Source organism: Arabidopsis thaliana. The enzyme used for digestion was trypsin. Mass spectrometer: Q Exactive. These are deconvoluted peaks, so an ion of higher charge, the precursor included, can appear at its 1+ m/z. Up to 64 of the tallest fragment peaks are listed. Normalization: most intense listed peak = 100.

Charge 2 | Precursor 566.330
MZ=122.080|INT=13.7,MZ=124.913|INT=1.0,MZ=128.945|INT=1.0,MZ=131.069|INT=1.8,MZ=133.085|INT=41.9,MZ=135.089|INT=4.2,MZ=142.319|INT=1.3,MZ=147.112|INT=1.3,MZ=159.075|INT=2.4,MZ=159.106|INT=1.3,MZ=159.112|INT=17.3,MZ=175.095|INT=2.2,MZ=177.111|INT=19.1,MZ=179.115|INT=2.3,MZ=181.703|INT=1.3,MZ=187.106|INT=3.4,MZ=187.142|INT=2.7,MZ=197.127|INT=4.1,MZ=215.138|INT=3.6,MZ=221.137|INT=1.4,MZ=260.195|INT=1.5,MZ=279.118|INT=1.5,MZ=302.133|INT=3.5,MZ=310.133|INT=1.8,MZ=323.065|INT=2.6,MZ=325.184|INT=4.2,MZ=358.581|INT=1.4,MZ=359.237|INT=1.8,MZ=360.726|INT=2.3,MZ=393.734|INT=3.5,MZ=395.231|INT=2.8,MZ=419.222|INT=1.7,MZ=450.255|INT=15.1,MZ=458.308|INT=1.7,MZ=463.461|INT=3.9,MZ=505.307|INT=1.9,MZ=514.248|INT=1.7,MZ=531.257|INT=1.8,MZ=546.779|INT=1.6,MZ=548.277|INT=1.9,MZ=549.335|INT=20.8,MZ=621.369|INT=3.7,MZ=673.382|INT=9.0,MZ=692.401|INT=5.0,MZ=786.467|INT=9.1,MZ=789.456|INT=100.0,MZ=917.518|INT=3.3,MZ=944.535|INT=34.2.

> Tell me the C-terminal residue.
Arginine [R].

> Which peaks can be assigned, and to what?
187.142: a(2)
197.127: b(2)-H2O
215.138: b(2)
325.184: b(3)-H2O
359.237: y(3)
395.231: y(7)++
458.308: y(4)
621.369: y(5)
692.401: y(6)
789.456: y(7)
917.518: y(8)

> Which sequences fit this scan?
LTQPAYVALR 99%

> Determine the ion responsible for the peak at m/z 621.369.
Ion y(5) is the peak at m/z 621.369: the last 5 residues (YVALR), charge 1+.